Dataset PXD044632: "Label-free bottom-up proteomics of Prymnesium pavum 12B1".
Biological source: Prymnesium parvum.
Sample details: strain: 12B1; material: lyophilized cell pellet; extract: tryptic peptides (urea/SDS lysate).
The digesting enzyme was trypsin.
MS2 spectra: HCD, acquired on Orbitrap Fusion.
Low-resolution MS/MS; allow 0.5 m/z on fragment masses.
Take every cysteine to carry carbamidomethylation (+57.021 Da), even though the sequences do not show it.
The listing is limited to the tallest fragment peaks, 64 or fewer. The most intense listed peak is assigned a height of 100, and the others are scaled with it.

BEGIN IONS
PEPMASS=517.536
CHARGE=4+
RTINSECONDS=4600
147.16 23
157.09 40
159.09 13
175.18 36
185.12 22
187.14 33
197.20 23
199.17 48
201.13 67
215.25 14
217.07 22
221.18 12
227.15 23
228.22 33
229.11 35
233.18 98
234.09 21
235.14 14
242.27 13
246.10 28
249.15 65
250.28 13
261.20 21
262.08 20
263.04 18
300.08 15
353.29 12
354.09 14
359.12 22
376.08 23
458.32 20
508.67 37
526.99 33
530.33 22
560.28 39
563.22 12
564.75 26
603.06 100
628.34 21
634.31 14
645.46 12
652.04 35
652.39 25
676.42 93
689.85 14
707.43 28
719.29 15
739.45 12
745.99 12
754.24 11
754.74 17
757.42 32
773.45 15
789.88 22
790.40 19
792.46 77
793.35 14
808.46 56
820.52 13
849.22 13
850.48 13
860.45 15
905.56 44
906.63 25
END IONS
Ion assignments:
157.09: y(1)-H2O
175.18: y(1)
233.18: a(2)
261.20: b(2)
376.08: b(3)
526.99: y(14)^3
560.28: b(5)
564.75: b(10)^2 or y(15)^3
603.06: y(16)^3
628.34: y(5)
652.04: y(17)^3
689.85: y(12)^2
754.74: y(13)^2
789.88: y(14)^2
820.52: b(15)^2 or y(7)-H2O
Best match: LFDLAEGERPTPLVTRPR (confidence 0.99)
Chemical formula: C92H151N27O27
Calculated monoisotopic mass: 2066.1273 Da
Explained intensity: 30%
Bond coverage: 8 of 17
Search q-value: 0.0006
From protein: DNA-directed RNA polymerases I and III subunit RPAC1 (AB1Y20_001886, A0AB34JA30)